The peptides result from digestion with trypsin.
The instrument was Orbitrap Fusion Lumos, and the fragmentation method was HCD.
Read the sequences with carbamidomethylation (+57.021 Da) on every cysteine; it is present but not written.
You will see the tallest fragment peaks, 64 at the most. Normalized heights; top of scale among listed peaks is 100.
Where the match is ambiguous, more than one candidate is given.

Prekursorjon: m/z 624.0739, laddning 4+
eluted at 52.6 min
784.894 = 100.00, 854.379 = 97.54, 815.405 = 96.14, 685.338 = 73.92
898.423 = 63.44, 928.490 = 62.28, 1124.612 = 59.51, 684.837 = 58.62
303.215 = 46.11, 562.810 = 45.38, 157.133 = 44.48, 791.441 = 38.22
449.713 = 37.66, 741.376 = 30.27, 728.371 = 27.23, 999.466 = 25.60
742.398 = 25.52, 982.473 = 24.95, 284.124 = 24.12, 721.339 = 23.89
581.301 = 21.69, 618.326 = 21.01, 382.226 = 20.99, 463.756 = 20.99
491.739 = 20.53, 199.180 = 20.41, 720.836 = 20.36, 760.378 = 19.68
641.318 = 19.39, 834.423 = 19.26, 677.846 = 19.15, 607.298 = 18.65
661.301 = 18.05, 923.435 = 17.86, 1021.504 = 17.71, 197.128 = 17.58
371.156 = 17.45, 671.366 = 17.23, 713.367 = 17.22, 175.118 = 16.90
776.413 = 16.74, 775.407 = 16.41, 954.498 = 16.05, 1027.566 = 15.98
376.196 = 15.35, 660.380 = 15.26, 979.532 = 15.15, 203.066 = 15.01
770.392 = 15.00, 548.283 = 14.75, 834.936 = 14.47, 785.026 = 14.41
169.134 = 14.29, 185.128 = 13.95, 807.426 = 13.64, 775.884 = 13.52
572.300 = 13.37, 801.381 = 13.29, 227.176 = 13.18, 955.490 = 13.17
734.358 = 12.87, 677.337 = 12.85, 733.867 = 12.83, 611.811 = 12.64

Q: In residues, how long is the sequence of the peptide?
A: 20 residues.

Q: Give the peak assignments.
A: [(175.118, "y1 +R"), (303.215, "y2 +K"), (581.301, "y4 +YD"), (728.371, "y5 +F"), (815.405, "y6 +S"), (928.490, "y7 +I"), (1027.566, "y8 +V"), (1124.612, "y9 +P"), (562.810, "y9 2+"), (677.846, "y11 2+ +TE"), (713.367, "y12 2+ +A"), (770.392, "y13 2+ +N"), (791.441, "b6"), (954.498, "b7 +Y"), (685.338, "b11 2+"), (733.867, "b12 2+ +P"), (618.326, "y10-H2O 2+"), (611.811, "b10-H2O 2+")]

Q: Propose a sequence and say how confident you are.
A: KRLETYYNATEPVISFYDKR
Assignment confidence: near certain
Probably mixed in: ALSDHHVYLEGTLLKPNMVTPGHACTQK/5 at m/z 624.32, with b2 185.128, b6 661.301, b7 760.378, y8 898.423, b8 923.435, y9 999.466